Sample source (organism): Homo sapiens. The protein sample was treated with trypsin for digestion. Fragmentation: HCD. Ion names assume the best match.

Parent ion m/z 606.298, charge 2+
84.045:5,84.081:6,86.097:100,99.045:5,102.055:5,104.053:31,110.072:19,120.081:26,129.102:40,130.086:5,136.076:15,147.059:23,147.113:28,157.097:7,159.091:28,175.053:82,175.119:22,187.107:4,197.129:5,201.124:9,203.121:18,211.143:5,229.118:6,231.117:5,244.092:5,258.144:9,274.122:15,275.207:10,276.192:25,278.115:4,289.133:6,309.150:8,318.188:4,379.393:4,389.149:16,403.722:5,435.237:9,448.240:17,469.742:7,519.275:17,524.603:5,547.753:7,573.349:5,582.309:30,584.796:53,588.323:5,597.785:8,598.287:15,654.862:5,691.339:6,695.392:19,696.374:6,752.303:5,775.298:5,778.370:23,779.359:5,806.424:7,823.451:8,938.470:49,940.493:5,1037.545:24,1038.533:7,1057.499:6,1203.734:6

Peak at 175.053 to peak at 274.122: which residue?
The match is valine (V): gap 99.069, residue mass 99.068.

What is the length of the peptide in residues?
It has 9 residues.

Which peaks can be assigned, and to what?
y1 +K 147.113; y2 +K 275.207; y3 +C(cam) 435.237; y4 +F 582.309; y5 +L 695.392; y6 +Q 823.451; y7 +D 938.470; y7++ 469.742; y8 +V 1037.545; y8++ 519.275; b1 +(carb)-M 175.053; b2 +V 274.122; b3 +D 389.149; y1-H2O 129.102; y1-NH3 130.086; y6-NH3 806.424; a1 147.059; precursor-NH3++ 597.785; int DQ 244.092; int C(cam)K 289.133; Imm-Q-NH3 84.045; Imm-K-NH3 84.081; Imm-L/I 86.097; Imm-M 104.053; Imm-F 120.081

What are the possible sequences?
(carb)-MVDQLFC(cam)KK
Assignment confidence: firm, 99%

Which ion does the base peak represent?
The peak at m/z 86.097 belongs to Imm-L/I, i.e. the immonium ion of leucine or isoleucine.

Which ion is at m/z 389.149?
The ion observed at m/z 389.149 is b3. It represents the first 3 residues (MVD), charge 1+.

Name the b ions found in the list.
b1, b2 and b3.